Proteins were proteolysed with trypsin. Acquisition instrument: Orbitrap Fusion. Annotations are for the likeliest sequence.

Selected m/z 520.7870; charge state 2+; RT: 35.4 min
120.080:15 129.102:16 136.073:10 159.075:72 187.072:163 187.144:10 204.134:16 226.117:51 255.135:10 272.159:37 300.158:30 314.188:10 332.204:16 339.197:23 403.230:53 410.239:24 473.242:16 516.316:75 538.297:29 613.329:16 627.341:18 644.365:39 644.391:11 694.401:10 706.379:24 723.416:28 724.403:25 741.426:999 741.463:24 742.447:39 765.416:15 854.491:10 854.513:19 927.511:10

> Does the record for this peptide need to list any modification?
The answer is no.

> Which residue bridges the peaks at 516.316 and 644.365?
The residue matching the gap of 128.049 is glutamine (Q), residue mass 128.059.

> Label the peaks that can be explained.
* 204.134 = y2
* 403.230 = y4
* 516.316 = y5
* 644.365 = y6
* 741.426 = y7
* 854.513 = y8
* 187.072 = b2
* 300.158 = b3
* 129.102 = y1-H2O
* 627.341 = y6-NH3
* 724.403 = y7-NH3
* 159.075 = a2
* 272.159 = a3
* 226.117 = int. PQ
* 410.239 = int. ALPQ
* 538.297 = int. PQLAQ

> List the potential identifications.
DALPQLAQGK, almost certain

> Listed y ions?
y2, y4, y5, y6, y7 and y8.

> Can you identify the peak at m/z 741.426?
m/z 741.426 is identified as y7, representing the last 7 residues (PQLAQGK), charge 1+.

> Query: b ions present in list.
b2 and b3.

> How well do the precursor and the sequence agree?
Theoretical m/z 520.7904; mass error -6.5 ppm.